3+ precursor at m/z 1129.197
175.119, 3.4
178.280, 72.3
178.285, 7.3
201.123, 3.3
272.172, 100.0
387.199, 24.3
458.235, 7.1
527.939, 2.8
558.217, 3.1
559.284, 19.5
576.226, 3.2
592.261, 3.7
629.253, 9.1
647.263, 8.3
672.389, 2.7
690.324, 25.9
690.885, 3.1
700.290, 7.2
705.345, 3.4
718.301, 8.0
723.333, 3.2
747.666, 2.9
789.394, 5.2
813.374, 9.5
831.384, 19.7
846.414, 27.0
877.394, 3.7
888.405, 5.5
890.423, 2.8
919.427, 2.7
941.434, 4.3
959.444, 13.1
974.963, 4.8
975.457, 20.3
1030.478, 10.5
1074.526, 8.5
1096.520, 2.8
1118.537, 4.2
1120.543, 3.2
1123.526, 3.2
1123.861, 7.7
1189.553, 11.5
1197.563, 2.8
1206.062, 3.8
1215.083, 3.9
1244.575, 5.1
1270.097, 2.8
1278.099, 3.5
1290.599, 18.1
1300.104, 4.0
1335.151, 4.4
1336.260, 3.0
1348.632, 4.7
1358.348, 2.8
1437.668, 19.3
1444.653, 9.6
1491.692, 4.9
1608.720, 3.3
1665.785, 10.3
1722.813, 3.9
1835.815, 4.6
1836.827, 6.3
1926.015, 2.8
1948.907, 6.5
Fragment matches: 175.119 y1; 272.172 y2; 387.199 y3; 458.235 y4; 559.284 y5; 690.324 y6; 789.394 y7; 846.414 y8; 975.457 y9; 1074.526 y10; 1189.553 y11; 1290.599 y12; 1437.668 y13; 1665.785 y15; 1278.099 y24++; 576.226 b7; 647.263 b8; 718.301 b9; 831.384 b10; 888.405 b11; 959.444 b12; 1030.478 b13; 1244.575 b15; 1444.653 b17; 1835.815 b20; 1948.907 b21; 558.217 b7-H2O; 629.253 b8-H2O; 700.290 b9-H2O; 813.374 b10-H2O; 941.434 b12-H2O; 1123.526 precursor-NH3+++; 1123.861 precursor-NH3+++ isotope; 1836.827 b20 isotope
Possible peptides:
1. GGSDTSAAALGAAVDAEYIDIFTDVEGVMTADPR, probability 99%
Modifications: none
Chemical formula: C144H225N37O55S
Cleavages seen: 24 of 33
Organism: Bacillus subtilis

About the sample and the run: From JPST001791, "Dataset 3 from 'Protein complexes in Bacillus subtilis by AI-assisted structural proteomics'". Biological source: Bacillus subtilis subsp. subtilis str. 168. Conditions of this sample: strain: 168; material: cells, soluble proteome; treatment: in-cell crosslinking with DSSO; extract: crosslinked peptides enriched by cation exchange and size exclusion chromatography. enzyme=trypsin. Data acquired on Orbitrap Fusion Lumos.